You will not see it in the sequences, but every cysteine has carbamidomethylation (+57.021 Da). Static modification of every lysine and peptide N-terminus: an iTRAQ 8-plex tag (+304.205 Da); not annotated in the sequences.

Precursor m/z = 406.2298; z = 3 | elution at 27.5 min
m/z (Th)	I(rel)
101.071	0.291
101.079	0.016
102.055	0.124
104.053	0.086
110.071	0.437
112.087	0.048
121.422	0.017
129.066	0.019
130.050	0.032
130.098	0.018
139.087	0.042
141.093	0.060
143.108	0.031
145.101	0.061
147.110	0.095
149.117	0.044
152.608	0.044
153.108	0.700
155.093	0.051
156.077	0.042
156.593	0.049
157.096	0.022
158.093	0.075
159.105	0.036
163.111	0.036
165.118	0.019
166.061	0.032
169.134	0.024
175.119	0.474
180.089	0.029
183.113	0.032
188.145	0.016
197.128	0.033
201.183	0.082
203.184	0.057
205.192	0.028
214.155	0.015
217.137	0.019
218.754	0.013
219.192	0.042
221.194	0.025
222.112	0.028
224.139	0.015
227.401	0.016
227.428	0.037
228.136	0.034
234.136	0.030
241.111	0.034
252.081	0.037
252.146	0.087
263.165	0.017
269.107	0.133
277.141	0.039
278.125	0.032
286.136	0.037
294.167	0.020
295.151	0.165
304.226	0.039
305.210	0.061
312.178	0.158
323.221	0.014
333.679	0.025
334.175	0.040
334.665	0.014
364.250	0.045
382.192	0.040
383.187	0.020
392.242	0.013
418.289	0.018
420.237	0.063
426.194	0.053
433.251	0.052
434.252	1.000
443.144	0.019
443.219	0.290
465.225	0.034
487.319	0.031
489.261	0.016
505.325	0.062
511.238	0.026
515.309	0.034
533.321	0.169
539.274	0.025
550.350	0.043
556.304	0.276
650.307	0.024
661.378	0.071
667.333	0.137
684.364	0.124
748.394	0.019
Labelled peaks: 101.07 [imm(Q)], 102.06 [imm(E)], 104.05 [imm(M)], 110.07 [imm(H)], 112.09 [imm(R-NH3)], 156.59 [y2++], 157.10 [y2++ iso1], 158.09 [y1-NH3+], 175.12 [y1+], 222.11 [y3++], 228.14 [int. VQ], 241.11 [int. MH-CO], 269.11 [int. MH], 294.17 [y2-H2O+], 295.15 [y2-NH3+], 305.21 [tag ion], 312.18 [y2+], 334.18 [y5-NH3++], 382.19 [int. LMH], 426.19 [y3-NH3+], 434.25 [b1+], 443.22 [y3+], 505.33 [a2+], 515.31 [b2-H2O+], 533.32 [b2+], 539.27 [y4-NH3+], 556.30 [y4+], 661.38 [b3+], 667.33 [y5-NH3+], 684.36 [y5+]
Likeliest peptide: EVQLMHR - near certain
Formula: C45[13C]7H89N16[15N]O14S
Theoretical neutral mass: 1215.6701 Da
Intensity explained: 63%
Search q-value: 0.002
Source protein: LLGL scribble cell polarity complex component 1 (LLGL1, A0A8C2RBL9)
Location: 799-805
Precursor neutral mass: 1215.668 Da

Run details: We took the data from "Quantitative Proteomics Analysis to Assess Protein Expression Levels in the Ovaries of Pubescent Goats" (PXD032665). Organism: Capra hircus. Conditions of this sample: strain: Anhui white goat; material: ovary; itraq mix: prepubertal and pubertal ovaries. Protease for the digest: trypsin. Measurements were performed with Q Exactive HF as the instrument.